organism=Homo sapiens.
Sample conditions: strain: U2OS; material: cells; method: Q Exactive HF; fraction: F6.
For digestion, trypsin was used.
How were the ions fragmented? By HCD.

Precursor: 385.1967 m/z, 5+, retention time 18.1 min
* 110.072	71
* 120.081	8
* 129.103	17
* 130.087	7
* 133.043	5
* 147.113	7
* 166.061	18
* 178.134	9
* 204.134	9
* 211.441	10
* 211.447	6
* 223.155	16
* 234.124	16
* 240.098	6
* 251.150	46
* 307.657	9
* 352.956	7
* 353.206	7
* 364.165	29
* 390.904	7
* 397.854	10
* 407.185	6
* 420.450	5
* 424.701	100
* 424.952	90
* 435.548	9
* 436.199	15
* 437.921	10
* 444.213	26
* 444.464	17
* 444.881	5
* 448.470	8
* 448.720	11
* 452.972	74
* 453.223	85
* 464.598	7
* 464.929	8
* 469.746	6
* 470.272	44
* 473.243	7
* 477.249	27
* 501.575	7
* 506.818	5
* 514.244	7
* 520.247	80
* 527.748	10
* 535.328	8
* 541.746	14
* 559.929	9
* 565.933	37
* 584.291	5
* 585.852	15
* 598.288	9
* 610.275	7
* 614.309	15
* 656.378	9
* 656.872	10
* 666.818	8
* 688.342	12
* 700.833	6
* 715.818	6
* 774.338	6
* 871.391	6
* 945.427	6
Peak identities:
110.072 immonium H
120.081 immonium F
129.103 y1-H2O
130.087 y1-NH3
133.043 immonium C(cam)
147.113 y1
204.134 y2
307.657 y5²⁺
364.165 y3
436.199 y7²⁺
477.249 y4
520.247 y13³⁺
565.933 y14³⁺
614.309 y5
700.833 y11²⁺
774.338 y6
871.391 y7
Matches:
#1 LLHGTERPFPC[+57.0215]HIC[+57.0215]GK: 99%
Mods: carbamidomethylation on C11 and carbamidomethylation on C14 | Calculated monoisotopic mass: 1920.9451 Da | Mass error: +1.1 ppm | Share of listed intensity explained: 30% | Bond coverage: 10 of 15 | Protein match: Flt3-interacting zinc finger protein 1 (FIZ1, Q96SL8) | Position in protein: 462-477 | Organism: Homo sapiens | Stretches of unproven order: G4-T5, E6-F9